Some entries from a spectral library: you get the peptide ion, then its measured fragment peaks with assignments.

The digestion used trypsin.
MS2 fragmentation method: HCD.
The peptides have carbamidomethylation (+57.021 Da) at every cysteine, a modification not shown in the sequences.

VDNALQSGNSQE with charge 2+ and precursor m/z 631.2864
158.092	9	internal-NA-CO
172.071	10	internal-GN
175.119	9	?
186.087	16	internal-NA
187.107	11	a2
198.087	10	internal-QS-H2O
215.102	30	b2
216.097	38	internal-QS
230.077	22	internal-DN
241.080	17	?
242.150	14	internal-LQ
249.160	10	?
258.107	29	y2-H2O
259.090	29	y2-NH3
276.119	16	y2
299.088	10	?
299.171	14	internal-NAL
301.114	49	internal-DNA
328.115	12	?
329.109	13	?
329.145	56	b3
346.128	17	y3-NH3
363.150	23	y3
369.151	10	?
369.177	14	?
370.134	9	?
372.188	22	a4
387.162	11	internal-QSGN
397.171	15	?
400.182	65	b4
414.197	32	internal-DNAL
439.157	11	?
456.182	16	?
457.164	21	?
468.243	17	?
474.193	20	?
485.271	13	a5
493.732	11	?
496.239	12	b5-NH3
511.215	10	?
513.265	56	b5
534.215	24	y5
542.256	9	?
586.209	10	?
604.217	22	y6-NH3
605.312	14	?
605.646	11	?
613.770	10	?
614.264	16	?
621.246	100	y6
622.277	15	precursor-H2O++
622.778	27	precursor-NH3++
624.299	30	b6-NH3
641.324	64	b6
710.344	9	b7-H2O
725.824	10	?
731.294	14	y7-H2O
732.281	14	y7-NH3
749.303	63	y7
808.827	11	?
862.389	20	y8
899.422	10	b9
986.452	11	b10
1033.459	9	?
Chance of being right: 0.99

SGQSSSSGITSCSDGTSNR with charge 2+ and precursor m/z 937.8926
150.077	6	?
152.056	100	?
162.087	5	?
168.065	15	?
175.119	10	y1
176.995	4	?
186.076	10	?
186.087	5	?
193.049	7	?
204.086	31	?
208.071	15	?
216.088	6	?
226.082	9	?
227.066	3	?
228.134	3	?
232.082	7	?
248.078	10	?
255.108	3	b3-H2O
273.119	8	b3
274.092	11	?
292.102	3	?
306.048	27	?
307.032	6	?
324.059	4	?
330.059	13	?
342.140	3	b4-H2O
346.054	3	?
348.070	11	?
360.150	5	b4
366.139	19	?
376.194	4	y3
386.015	3	?
403.053	4	?
404.025	3	?
420.079	8	?
444.091	3	?
500.046	7	?
524.057	7	?
534.262	21	y5
542.069	6	?
555.135	4	?
612.076	3	?
614.077	4	?
649.287	4	y6
709.619	5	?
736.320	8	y7
764.641	3	?
765.140	10	?
786.122	3	?
791.352	6	b9
817.399	4	?
862.135	5	?
881.644	3	?
896.346	8	y8
928.886	5	precursor-H2O++
983.382	17	y9
1084.431	33	y10
1197.521	6	y11
1254.535	14	y12
1341.568	12	y13
1428.600	13	y14
1497.626	3	y15-H2O
1515.633	8	y15
1602.668	7	y16
Chance of being right: 0.99

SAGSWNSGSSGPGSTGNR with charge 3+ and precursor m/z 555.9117
155.081	14	internal-GP
159.076	35	b2
159.091	25	immonium W
171.076	6	?
171.113	5	?
175.119	13	y1
202.082	5	internal-NS
212.102	5	internal-GPG
216.098	12	b3
226.119	4	?
227.325	6	?
253.093	6	?
274.118	5	internal-SW
284.103	6	?
285.119	5	b4-H2O
301.130	6	internal-WN
303.130	11	b4
326.661	8	?
335.667	6	y7-H2O++
344.672	100	y7++
346.184	20	y3
364.179	6	y8-H2O++
373.183	31	y8++
416.698	7	y9++
447.230	23	y4
460.214	5	y10++
471.201	5	b5-H2O
471.688	5	?
472.181	6	?
480.692	13	?
532.244	6	y12++
534.263	34	y5
538.232	4	?
543.900	14	?
544.238	17	?
549.250	5	?
549.909	12	precursor-H2O+++
550.240	20	precursor-NH3+++
573.274	9	y6-H2O
575.960	5	?
576.297	7	?
578.645	5	?
591.283	72	y6
603.252	6	b6
629.979	5	?
670.326	7	y7-H2O
683.997	10	?
686.687	6	?
687.015	9	?
688.335	75	y7
701.389	13	?
729.289	5	b8-H2O
736.317	8	?
745.358	27	y8
754.331	8	y16++
832.387	23	y9
863.942	5	?
903.363	5	b10-H2O
919.422	5	y10
925.346	4	?
960.380	9	b11-H2O
976.441	11	y11
978.386	13	b11
1063.470	6	y12
Chance of being right: 0.99